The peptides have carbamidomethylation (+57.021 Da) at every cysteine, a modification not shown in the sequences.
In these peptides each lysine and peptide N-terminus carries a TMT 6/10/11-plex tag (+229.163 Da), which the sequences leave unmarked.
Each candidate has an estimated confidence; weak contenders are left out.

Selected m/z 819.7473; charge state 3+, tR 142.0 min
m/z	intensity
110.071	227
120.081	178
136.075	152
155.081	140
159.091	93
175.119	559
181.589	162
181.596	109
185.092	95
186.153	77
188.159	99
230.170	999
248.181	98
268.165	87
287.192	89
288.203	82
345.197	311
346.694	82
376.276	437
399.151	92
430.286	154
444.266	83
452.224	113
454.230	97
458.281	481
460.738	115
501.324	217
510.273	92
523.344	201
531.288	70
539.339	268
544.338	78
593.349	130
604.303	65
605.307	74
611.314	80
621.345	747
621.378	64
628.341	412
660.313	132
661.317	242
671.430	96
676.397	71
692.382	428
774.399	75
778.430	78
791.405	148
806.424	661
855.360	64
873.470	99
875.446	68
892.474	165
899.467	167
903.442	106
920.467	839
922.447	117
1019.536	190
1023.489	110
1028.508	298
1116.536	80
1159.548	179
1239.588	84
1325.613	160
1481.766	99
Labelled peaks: 230.170: tag ion, 920.467: b6, 621.345: b3, 806.424: b5, 175.119: y1, 458.281: b2, 692.382: b4, 628.341: y6, 345.197: b1, 1019.536: b7, 892.474: a6, 1325.613: y13, 430.286: a2, 136.075: immonium Y, 791.405: y7, 155.081: int PG, 593.349: a3, 922.447: y8, 1023.489: y9, 903.442: b6-NH3, 454.230: int PGIAD, 268.165: int PGI, 611.314: y6-NH3, 778.430: a5, 531.288: y5
Peptide candidates:
1. DLYANNVLSGGTTMYPGIADR (99%)
Mods: only the fixed ones; Calculated monoisotopic mass: 2456.2209 Da; Error: -0.3 ppm; Matched intensity: 60%; Bonds covered: 14 of 20; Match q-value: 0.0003; Stretches of unproven order: S9-T12, G17-D20

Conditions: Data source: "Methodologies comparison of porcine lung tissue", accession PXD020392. Derived from Sus scrofa domesticus. Sample conditions: material: lung tissue; tmt mix: control and hydrogen sulfide inhalation lung samples; fraction: fraction 4. The peptides result from digestion with trypsin. Run on Orbitrap Fusion Lumos, fragmented with HCD.